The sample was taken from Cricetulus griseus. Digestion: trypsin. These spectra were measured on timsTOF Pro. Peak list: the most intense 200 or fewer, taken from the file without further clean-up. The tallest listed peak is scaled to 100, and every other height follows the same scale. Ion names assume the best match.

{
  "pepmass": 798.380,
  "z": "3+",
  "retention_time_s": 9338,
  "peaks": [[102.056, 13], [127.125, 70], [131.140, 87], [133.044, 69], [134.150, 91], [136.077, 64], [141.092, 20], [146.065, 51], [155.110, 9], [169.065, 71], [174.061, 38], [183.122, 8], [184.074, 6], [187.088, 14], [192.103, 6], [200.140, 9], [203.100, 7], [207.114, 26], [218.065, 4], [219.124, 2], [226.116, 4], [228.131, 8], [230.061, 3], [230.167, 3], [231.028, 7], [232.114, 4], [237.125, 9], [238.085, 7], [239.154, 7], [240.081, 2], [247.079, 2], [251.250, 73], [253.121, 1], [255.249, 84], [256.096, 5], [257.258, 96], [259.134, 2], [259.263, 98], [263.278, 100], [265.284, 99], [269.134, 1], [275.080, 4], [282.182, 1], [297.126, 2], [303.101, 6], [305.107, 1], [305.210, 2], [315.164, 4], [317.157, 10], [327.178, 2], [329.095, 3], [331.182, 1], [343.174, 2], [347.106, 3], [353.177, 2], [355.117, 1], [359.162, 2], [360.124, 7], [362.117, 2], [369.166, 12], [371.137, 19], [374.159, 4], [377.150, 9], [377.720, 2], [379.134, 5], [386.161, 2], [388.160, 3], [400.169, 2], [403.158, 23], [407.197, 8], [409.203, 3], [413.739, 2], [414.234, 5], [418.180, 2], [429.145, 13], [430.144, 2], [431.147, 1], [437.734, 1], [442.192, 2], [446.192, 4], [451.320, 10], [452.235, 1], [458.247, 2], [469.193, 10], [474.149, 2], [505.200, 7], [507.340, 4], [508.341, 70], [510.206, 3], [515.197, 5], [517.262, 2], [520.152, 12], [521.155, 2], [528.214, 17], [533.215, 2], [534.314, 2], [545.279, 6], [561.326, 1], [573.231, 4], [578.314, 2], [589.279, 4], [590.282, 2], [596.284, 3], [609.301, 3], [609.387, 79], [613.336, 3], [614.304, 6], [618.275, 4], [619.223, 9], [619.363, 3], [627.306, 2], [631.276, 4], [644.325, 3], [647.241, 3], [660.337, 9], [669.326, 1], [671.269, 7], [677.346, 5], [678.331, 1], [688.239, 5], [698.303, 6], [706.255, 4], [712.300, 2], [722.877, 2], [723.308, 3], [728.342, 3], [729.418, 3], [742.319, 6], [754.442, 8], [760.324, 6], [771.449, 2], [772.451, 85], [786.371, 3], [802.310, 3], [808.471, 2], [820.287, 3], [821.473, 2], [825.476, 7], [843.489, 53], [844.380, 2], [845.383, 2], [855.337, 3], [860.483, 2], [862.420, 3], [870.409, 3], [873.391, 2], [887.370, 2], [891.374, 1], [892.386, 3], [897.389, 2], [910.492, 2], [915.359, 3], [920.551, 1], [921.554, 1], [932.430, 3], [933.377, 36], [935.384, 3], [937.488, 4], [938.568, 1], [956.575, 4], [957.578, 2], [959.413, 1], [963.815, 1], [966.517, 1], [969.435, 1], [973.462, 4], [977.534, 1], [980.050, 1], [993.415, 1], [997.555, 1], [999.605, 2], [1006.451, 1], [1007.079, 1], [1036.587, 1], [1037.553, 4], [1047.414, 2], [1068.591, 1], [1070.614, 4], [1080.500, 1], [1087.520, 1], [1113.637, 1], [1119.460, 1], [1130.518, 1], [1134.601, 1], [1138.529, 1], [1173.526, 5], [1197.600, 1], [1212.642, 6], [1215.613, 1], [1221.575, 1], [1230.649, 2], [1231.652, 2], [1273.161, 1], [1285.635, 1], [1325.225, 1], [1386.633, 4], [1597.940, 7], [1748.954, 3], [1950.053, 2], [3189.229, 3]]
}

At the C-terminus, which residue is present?
K = lysine.

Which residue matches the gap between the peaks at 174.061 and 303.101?
Delta = 129.040; match: glutamate (E) (residue mass 129.043).

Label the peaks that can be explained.
451.320: y1+ +K[TMTpro] | 508.341: y2+ +G | 609.387: y3+ +T | 772.451: y4+ +Y | 843.489: y5+ +A | 956.575: y6+ +L | 1070.614: y7+ +N | 1230.649: y8+ +C[Carbamidomethyl] | 937.488: y14++ | 174.061: b1+ +[Acetyl]-M | 303.101: b2+ +E | 360.124: b3+ +G | 520.152: b4+ +C[Carbamidomethyl] | 619.223: b5+ +V | 706.255: b6+ +S | 820.287: b7+ +N | 933.377: b8+ +L | 754.442: y4-H2O+ | 377.720: y4-H2O++ | 825.476: y5-H2O+ | 413.739: y5-NH3++ | 938.568: y6-H2O+ | 1212.642: y8-H2O+ | 688.239: b6-H2O+ | 915.359: b8-H2O+ | 146.065: a1+ | 315.164: SNL internal | 414.234: VSNL internal | 102.056: imm(E) | 133.044: imm(C(cam)) | 136.077: imm(Y) | 127.125: reporter | 131.140: reporter | 134.150: reporter | 521.155: b4+ 13C | 957.578: y6+ 13C | 1231.652: y8+ 13C

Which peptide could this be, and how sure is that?
[Acetyl]-MEGC[Carbamidomethyl]VSNLMVC[Carbamidomethyl]NLAYTGK[TMTpro]
Posterior probability: 99%
Lower-ranked matches: none close

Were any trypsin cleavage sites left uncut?
No site was missed.

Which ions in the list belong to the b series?
b1, b2, b3, b4, b5, b6, b7 and b8.

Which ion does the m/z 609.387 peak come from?
The signal at m/z 609.387 corresponds to y3+, namely the last 3 residues (TGK), charge 1+.

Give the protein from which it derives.
26S proteasome non-ATPase regulatory subunit 10 (Psmd10, A0A061HY35), residues 1 to 18.